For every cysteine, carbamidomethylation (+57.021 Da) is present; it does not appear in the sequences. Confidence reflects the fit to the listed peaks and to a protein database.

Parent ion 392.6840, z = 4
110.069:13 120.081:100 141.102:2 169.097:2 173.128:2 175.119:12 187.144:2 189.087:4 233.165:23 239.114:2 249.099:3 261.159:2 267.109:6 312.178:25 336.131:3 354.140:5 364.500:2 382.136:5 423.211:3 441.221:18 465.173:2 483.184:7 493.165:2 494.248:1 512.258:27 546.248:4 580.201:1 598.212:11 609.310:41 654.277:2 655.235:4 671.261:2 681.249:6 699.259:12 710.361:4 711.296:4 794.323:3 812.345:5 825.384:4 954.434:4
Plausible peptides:
1. FLSEHEDTPAEHR | 0.99
Mods: none | Elemental formula: C67H98N20O24 | Calculated mass: 1566.7063 Da | Matched intensity: 81% | Cleavages seen: 10 of 12
Explained peaks:
- y1, 175.119
- y2, 312.178
- y3, 441.221
- y4, 512.258
- y5, 609.310
- y6, 710.361
- y7, 825.384
- y8, 954.434
- y9 2+, 546.248
- y9 3+, 364.500
- b2, 261.159
- y3-H2O, 423.211
- y4-H2O, 494.248
- a2, 233.165
- int(PA-CO), 141.102
- int(PA), 169.097
- int(EH-CO), 239.114
- int(EH-H2O), 249.099
- int(EH), 267.109
- int(SEH-H2O), 336.131
- int(SEH), 354.140
- int(HED), 382.136
- int(SEHE), 483.184
- immonium F, 120.081

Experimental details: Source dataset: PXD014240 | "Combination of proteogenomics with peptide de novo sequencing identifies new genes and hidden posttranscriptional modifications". Origin (species): Sordaria macrospora. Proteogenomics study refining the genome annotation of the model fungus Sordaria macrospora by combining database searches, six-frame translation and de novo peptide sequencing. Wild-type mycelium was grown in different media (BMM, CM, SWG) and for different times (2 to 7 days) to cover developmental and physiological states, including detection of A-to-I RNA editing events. Conditions of this sample: strain: R19027 (wild type); genotype: wild type; genome: PRJNA391581; material: mycelium; time: 7 days; medium: BMM liquid medium; method: trypsin digestion, pH 8. The sample was digested using trypsin.